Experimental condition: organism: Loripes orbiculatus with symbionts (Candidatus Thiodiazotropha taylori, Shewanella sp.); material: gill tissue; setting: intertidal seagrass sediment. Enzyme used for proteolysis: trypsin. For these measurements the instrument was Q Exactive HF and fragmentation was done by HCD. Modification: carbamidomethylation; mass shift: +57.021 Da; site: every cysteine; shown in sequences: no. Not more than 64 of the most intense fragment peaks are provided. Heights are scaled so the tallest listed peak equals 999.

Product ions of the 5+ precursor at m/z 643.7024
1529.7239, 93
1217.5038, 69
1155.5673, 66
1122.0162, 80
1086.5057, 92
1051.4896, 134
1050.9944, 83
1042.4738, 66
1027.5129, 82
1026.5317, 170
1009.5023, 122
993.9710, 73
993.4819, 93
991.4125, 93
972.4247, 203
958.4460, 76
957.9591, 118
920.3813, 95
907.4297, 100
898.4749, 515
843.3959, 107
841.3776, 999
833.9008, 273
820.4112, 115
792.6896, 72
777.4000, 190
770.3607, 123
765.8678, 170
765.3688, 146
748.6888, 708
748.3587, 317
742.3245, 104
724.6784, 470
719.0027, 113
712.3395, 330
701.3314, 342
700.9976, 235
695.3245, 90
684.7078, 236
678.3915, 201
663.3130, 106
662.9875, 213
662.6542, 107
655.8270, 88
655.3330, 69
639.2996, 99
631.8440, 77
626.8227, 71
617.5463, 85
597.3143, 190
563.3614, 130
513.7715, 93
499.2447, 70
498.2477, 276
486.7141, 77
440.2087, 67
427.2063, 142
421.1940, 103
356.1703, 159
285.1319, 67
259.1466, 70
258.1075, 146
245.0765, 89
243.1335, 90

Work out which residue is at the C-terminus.
Residue: lysine (K).

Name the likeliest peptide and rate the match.
AFHAAVDEMAADATFHGYGPEQGYDFLRK (99%)

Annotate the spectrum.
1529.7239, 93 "y13"
1217.5038, 69 "unassigned"
1155.5673, 66 "y9"
1122.0162, 80 "y20++"
1086.5057, 92 "y19++"
1051.4896, 134 "y18++ M+1"
1050.9944, 83 "y18++"
1042.4738, 66 "y18-NH3++"
1027.5129, 82 "unassigned"
1026.5317, 170 "y8"
1009.5023, 122 "y8-NH3"
993.9710, 73 "unassigned"
993.4819, 93 "y17++"
991.4125, 93 "unassigned"
972.4247, 203 "b9"
958.4460, 76 "unassigned"
957.9591, 118 "y16++"
920.3813, 95 "unassigned"
907.4297, 100 "y15++"
898.4749, 515 "y7"
843.3959, 107 "unassigned"
841.3776, 999 "b8"
833.9008, 273 "y14++"
820.4112, 115 "unassigned"
792.6896, 72 "unassigned"
777.4000, 190 "unassigned"
770.3607, 123 "unassigned"
765.8678, 170 "y13++ M+1"
765.3688, 146 "y13++"
748.6888, 708 "y20+++ M+1"
748.3587, 317 "y20+++"
742.3245, 104 "unassigned"
724.6784, 470 "y19+++"
719.0027, 113 "unassigned"
712.3395, 330 "b7"
701.3314, 342 "y18+++ M+1"
700.9976, 235 "y18+++"
695.3245, 90 "unassigned"
684.7078, 236 "unassigned"
678.3915, 201 "y5"
663.3130, 106 "unassigned"
662.9875, 213 "y17+++ M+1"
662.6542, 107 "y17+++"
655.8270, 88 "unassigned"
655.3330, 69 "y11++"
639.2996, 99 "unassigned"
631.8440, 77 "unassigned"
626.8227, 71 "y10++"
617.5463, 85 "unassigned"
597.3143, 190 "b6"
563.3614, 130 "y4"
513.7715, 93 "y8++"
499.2447, 70 "unassigned"
498.2477, 276 "b5"
486.7141, 77 "b9++"
440.2087, 67 "unassigned"
427.2063, 142 "b4"
421.1940, 103 "b8++"
356.1703, 159 "b3"
285.1319, 67 "int. FH"
259.1466, 70 "unassigned"
258.1075, 146 "int. EQ"
245.0765, 89 "int. DE"
243.1335, 90 "unassigned"

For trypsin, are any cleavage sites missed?
1 missed, following R28.

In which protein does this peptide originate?
LL-diaminopimelate aminotransferase (JAZ07_00125, A0A9E4K995, Candidatus Thiodiazotropha), residues 39 to 67.